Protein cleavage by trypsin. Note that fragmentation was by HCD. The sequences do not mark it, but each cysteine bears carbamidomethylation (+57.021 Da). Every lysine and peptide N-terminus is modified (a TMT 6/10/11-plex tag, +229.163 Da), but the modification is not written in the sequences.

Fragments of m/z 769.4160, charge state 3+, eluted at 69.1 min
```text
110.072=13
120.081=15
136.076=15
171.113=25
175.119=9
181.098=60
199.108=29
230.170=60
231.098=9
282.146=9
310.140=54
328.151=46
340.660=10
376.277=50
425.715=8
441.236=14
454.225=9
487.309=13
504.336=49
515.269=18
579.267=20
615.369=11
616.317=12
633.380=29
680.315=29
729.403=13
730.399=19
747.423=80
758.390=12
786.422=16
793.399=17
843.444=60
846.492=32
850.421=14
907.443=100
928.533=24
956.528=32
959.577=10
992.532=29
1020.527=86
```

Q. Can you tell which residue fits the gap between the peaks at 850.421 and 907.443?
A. A gap of 57.022 fits glycine (G), residue mass 57.021.

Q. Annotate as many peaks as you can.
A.
y1	376.277
y2	504.336
y3	633.380
y4	747.423
y5	846.492
y6	959.577
b3	579.267
b4	680.315
b5	793.399
b6	850.421
b7	907.443
b8	1020.527
y2-NH3	487.309
y3-H2O	615.369
y4-NH3	730.399
b3-CH4SO	515.269
b4-CH4SO	616.317
b5-CH4SO	729.403
b6-CH4SO	786.422
b7-CH4SO	843.444
b8-CH4SO	956.528
a8	992.532
int IG	171.113
int PT-H2O	181.098
int PT	199.108
int TE	231.098
int PTE-H2O	310.140
int PTE	328.151
int LPTE	441.236
intact tag	230.170

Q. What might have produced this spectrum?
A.
- SM[Oxidation]DTIGGLPTELVNEQK - 99%